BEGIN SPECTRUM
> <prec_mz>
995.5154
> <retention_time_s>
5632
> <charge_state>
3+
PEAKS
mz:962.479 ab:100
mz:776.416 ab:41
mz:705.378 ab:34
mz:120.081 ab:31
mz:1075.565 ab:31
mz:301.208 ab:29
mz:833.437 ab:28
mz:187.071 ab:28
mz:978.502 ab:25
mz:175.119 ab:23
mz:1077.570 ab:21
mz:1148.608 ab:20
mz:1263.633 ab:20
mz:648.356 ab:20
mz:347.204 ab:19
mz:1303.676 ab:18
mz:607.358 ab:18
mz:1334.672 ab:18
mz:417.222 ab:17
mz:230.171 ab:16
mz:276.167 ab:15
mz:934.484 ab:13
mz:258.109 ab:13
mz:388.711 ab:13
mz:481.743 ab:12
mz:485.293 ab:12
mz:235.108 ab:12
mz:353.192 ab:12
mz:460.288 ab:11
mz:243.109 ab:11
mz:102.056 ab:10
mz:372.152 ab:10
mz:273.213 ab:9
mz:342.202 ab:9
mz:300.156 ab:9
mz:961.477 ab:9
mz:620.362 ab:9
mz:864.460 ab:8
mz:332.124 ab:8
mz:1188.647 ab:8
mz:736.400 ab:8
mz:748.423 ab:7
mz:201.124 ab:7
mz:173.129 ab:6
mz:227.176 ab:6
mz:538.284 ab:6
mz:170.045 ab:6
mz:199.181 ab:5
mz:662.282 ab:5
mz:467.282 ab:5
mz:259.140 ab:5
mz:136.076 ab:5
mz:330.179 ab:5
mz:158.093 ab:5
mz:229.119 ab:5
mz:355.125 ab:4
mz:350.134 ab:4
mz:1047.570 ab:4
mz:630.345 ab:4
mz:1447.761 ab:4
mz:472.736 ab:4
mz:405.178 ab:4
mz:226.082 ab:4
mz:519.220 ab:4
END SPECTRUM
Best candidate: (+229.16)-APSYGAGELLDFSLADAVNQEFLATR
Reliability: 99%
Chemical formula: C131[13C]4H207N32[15N]O43; Theoretical neutral mass: 2983.5130 Da; Mass error: +3.8 ppm; Matched intensity: 91%; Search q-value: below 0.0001; Order not fixed by the main ion series: P2-S3, F12-S13
Peak identities: 175.119 = y1 | 276.167 = y2 | 347.204 = y3 | 460.288 = y4 | 607.358 = y5 | 736.400 = y6 | 864.460 = y7 | 978.502 = y8 | 1077.570 = y9 | 1148.608 = y10 | 1263.633 = y11 | 1334.672 = y12 | 1447.761 = y13 | 301.208 = b1 | 485.293 = b3 | 648.356 = b4 | 705.378 = b5 | 776.416 = b6 | 833.437 = b7 | 962.479 = b8 | 1075.565 = b9 | 1188.647 = b10 | 1303.676 = b11 | 158.093 = y1-17 | 259.140 = y2-17 | 330.179 = y3-17 | 961.477 = y8-17 | 467.282 = b3-18 | 630.345 = b4-18 | 273.213 = a1 | 620.362 = a4 | 748.423 = a6 | 934.484 = a8 | 1047.570 = a9 | 173.129 = int. SL-28 | 187.071 = int. GE | 199.181 = int. LL-28 | 201.124 = int. SL | 227.176 = int. LL | 229.119 = int. LD | 235.108 = int. FS | 243.109 = int. NQ | 258.109 = int. QE | 300.156 = int. GEL | 332.124 = int. DFS-18 | 342.202 = int. LLD | 350.134 = int. DFS | 372.152 = int. NQE | 405.178 = int. QEF | 519.220 = int. NQEF | 102.056 = imm(E) | 120.081 = imm(F) | 136.076 = imm(Y) | 230.171 = cleaved tag

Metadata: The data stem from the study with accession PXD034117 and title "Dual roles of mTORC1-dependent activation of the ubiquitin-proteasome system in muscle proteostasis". Derived from Mus musculus. The sample: material: skeletal muscle. The protease used was trypsin. The experiment used Q Exactive HF as its mass spectrometer.